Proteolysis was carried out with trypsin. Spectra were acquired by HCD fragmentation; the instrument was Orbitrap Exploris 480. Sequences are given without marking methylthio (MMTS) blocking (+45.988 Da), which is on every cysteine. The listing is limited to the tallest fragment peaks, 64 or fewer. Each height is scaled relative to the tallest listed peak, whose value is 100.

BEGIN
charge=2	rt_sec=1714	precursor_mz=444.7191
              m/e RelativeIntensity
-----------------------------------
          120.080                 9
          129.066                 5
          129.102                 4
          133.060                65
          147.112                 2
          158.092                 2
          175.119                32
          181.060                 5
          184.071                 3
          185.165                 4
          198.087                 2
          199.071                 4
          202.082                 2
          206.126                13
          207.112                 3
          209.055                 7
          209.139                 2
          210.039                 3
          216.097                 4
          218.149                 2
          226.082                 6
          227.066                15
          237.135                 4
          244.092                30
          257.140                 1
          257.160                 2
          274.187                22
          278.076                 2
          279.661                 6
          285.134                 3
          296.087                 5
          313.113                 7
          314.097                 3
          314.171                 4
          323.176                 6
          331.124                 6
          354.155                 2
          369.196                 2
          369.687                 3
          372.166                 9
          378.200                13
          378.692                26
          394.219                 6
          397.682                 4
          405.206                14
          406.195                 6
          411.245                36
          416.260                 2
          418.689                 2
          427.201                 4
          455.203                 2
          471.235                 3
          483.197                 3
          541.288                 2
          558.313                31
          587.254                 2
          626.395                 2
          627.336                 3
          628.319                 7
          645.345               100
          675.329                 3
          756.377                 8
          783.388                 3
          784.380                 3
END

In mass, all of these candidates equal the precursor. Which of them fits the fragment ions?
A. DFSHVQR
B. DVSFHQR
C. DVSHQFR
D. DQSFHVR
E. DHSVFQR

The answer is DQSFHVR, option D.

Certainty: firm, 99%
Fragment annotation: 175.119 y1 | 274.187 y2 | 411.245 y3 | 558.313 y4 | 279.661 y4^2 | 645.345 y5 | 323.176 y5^2 | 244.092 b2 | 331.124 b3 | 158.092 y1-NH3 | 257.160 y2-NH3 | 394.219 y3-NH3 | 541.288 y4-NH3 | 627.336 y5-H2O | 628.319 y5-NH3 | 314.171 y5-H2O^2 | 756.377 y6-NH3 | 378.200 y6-H2O^2 | 378.692 y6-NH3^2 | 226.082 b2-H2O | 227.066 b2-NH3 | 313.113 b3-H2O | 314.097 b3-NH3 | 216.097 a2 | 209.139 int HV-CO | 237.135 int HV | 257.140 int FH-CO | 285.134 int FH | 354.155 int SFH-H2O | 372.166 int SFH | 471.235 int SFHV | 120.080 F immonium